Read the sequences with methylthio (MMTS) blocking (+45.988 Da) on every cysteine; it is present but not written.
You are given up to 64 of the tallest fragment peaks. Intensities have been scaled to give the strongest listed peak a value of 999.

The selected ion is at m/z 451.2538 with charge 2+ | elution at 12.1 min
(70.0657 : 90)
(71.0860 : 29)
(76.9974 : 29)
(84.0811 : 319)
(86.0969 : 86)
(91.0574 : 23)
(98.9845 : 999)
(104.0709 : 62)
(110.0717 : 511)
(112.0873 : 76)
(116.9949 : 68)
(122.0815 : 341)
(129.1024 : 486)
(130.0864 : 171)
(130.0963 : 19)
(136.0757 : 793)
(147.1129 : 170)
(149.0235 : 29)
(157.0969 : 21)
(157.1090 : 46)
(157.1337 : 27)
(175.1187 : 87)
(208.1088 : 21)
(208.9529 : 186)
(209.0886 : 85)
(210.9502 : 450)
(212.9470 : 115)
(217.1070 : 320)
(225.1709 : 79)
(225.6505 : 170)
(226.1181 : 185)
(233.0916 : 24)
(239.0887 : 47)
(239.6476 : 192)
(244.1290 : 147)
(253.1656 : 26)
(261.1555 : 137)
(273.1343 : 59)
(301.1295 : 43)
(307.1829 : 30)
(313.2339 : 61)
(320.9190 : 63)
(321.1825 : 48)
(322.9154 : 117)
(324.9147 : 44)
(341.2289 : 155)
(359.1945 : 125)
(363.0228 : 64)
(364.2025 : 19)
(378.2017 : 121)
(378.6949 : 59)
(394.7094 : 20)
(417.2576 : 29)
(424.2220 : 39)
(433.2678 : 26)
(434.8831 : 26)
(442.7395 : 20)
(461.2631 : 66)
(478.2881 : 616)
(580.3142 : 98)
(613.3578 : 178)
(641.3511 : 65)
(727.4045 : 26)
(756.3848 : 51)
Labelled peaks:
  147.1129 y1
  261.1555 y2
  424.2220 y3
  341.2289 b3
  478.2881 b4
  239.6476 b4 2+
  641.3511 b5
  321.1825 b5 2+
  378.2017 b6 2+
  129.1024 y1-H2O
  130.0864 y1-NH3
  244.1290 y2-NH3
  253.1656 b2-NH3
  461.2631 b4-NH3
  313.2339 a3
  613.3578 a5
  442.7395 prec-NH3 2+
  84.0811 imm. K-NH3
  86.0969 imm. L/I
  110.0717 imm. H
  112.0873 imm. R-NH3
  136.0757 imm. Y
Peptide: RLAHYNK (confidence 85%)
Modified residues: none; Monoisotopic mass: 900.4930 Da; Error: +0.1 ppm; Share of listed intensity explained: 50%; Bonds covered: 4 of 6; Cleavage: one end was not made by the enzyme; Order not shown by the fragments: R1-A3

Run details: Sampled organism(s): Homo sapiens. Sample conditions: material: nuclear extract of leukemia cells; treatment: IgG control pull-down; extract: BRD4 immunopurification, on-bead digest. Proteins were cut into peptides with trypsin. Mass spectrometer Q Exactive, fragmentation HCD.